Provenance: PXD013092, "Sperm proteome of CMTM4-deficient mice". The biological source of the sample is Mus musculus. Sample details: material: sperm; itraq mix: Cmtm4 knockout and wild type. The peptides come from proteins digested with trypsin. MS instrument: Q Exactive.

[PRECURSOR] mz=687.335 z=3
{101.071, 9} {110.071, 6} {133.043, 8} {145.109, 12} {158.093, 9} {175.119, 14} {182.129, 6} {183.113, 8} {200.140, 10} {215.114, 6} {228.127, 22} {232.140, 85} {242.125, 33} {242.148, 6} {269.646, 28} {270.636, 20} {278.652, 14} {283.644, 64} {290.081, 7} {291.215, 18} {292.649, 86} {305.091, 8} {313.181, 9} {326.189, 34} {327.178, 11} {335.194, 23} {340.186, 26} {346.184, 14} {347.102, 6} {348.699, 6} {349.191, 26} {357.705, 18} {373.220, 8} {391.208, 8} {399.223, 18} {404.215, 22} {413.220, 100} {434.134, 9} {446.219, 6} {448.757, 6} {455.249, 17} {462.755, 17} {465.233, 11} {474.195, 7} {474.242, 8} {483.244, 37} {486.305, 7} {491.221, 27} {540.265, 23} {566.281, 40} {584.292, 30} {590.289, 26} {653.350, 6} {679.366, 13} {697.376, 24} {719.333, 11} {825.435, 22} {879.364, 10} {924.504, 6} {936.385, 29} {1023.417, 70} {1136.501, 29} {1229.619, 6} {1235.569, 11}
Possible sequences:
* (itraq4)-GGSHTIQVISGC(cam)EVGSDGR	very strong, 99%
Modified residues: an iTRAQ 4-plex tag on the N-terminus and carbamidomethylation on C12
Elemental formula: C80[13C]3H138N27[15N]O31S
Calculated mass: 2058.9875 Da
Share of listed intensity explained: 75%
Bond coverage: 14 of 18
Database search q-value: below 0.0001
Order not fixed by the main ion series: G1-S3, G15-D17
Peaks accounted for:
{101.071, 9} [Q immonium] {110.071, 6} [H immonium] {133.043, 8} [C(cam) immonium] {145.109, 12} [tag ion] {158.093, 9} [y1-17] {175.119, 14} [y1] {182.129, 6} [?] {183.113, 8} [?] {200.140, 10} [?] {215.114, 6} [y2-17] {228.127, 22} [?] {232.140, 85} [y2] {242.125, 33} [b4^2] {242.148, 6} [internal IQ] {269.646, 28} [?] {270.636, 20} [?] {278.652, 14} [?] {283.644, 64} [b5-18^2] {290.081, 7} [internal C(cam)E] {291.215, 18} [?] {292.649, 86} [b5^2] {305.091, 8} [internal SGC(cam)] {313.181, 9} [?] {326.189, 34} [?] {327.178, 11} [?] {335.194, 23} [?] {340.186, 26} [b6-18^2] {346.184, 14} [b3] {347.102, 6} [internal GC(cam)E] {348.699, 6} [?] {349.191, 26} [b6^2] {357.705, 18} [?] {373.220, 8} [?] {391.208, 8} [?] {399.223, 18} [?] {404.215, 22} [b7-18^2] {413.220, 100} [b7^2] {434.134, 9} [internal SGC(cam)E] {446.219, 6} [?] {448.757, 6} [?] {455.249, 17} [a4] {462.755, 17} [b8^2] {465.233, 11} [b4-18] {474.195, 7} [y5-17] {474.242, 8} [?] {483.244, 37} [b4] {486.305, 7} [?] {491.221, 27} [y5] {540.265, 23} [?] {566.281, 40} [b5-18] {584.292, 30} [b5] {590.289, 26} [y6] {653.350, 6} [?] {679.366, 13} [b6-18] {697.376, 24} [b6] {719.333, 11} [y7] {825.435, 22} [b7] {879.364, 10} [y8] {924.504, 6} [b8] {936.385, 29} [y9] {1023.417, 70} [y10] {1136.501, 29} [y11] {1229.619, 6} [?] {1235.569, 11} [y12]